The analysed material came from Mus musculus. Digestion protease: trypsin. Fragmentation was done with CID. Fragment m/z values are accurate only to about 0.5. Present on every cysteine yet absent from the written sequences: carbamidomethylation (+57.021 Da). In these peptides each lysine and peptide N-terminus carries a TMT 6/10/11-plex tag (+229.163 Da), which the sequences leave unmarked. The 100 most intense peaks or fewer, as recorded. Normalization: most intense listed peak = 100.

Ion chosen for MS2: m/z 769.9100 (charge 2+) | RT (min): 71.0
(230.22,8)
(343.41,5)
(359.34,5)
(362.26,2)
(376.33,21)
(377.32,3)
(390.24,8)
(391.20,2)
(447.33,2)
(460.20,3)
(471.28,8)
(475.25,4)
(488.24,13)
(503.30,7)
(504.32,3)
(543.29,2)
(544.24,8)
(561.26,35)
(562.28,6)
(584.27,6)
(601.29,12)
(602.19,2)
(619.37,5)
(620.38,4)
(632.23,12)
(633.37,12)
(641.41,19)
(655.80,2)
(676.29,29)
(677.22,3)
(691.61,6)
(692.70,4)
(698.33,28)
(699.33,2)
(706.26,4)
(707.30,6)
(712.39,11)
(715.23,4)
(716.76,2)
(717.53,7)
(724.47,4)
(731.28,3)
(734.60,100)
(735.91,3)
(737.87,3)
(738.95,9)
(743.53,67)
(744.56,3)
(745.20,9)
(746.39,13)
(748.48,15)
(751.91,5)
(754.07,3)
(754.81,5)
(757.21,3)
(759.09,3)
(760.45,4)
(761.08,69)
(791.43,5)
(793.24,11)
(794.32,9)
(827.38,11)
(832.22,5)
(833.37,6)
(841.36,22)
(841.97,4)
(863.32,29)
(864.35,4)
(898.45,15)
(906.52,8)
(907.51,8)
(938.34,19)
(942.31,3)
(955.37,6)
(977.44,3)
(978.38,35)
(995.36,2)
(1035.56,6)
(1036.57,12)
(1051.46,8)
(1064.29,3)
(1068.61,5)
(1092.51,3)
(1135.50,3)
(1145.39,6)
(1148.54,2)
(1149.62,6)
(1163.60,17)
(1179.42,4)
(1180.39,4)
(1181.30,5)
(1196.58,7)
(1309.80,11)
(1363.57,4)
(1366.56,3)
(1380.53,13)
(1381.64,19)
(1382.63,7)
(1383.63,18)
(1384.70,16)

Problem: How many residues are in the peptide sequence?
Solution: It has 9 residues.

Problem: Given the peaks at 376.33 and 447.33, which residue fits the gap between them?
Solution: Measured gap 71.00 versus residue mass 71.04: a match to alanine (A).

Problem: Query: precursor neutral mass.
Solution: 1537.805 Da, which is the difference m/z − 1.00728 multiplied by 2.

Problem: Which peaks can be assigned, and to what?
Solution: y1 +K (376.33); y2 +A (447.33); y3 +N (561.26); y4 +D (676.29); y5 +D (791.43); y6 +F (938.34); y7 +I (1051.46); b2 +EE (488.24); b3 +I (601.29); b4 +F (748.48); b5 +D (863.32); b6 +D (978.38); b7 +N (1092.51); y3-H2O (543.29); y3-NH3 (544.24); b8-H2O (1145.39); a2 (460.20); a8 (1135.50); b8 or y8-NH3 (1163.60); precursor-H2O^2+ (761.08); y1 iso1 (377.32); y3 iso1 (562.28); b3 iso1 (602.19); y4 iso1 (677.22); b5 iso1 (864.35)

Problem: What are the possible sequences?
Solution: EEIFDDNAK
Confidence: firm, 99%

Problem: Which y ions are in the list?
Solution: y1, y2, y3, y4, y5, y6 and y7.

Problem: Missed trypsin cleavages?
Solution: No missed sites.

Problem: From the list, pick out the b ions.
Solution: b2, b3, b4, b5, b6 and b7.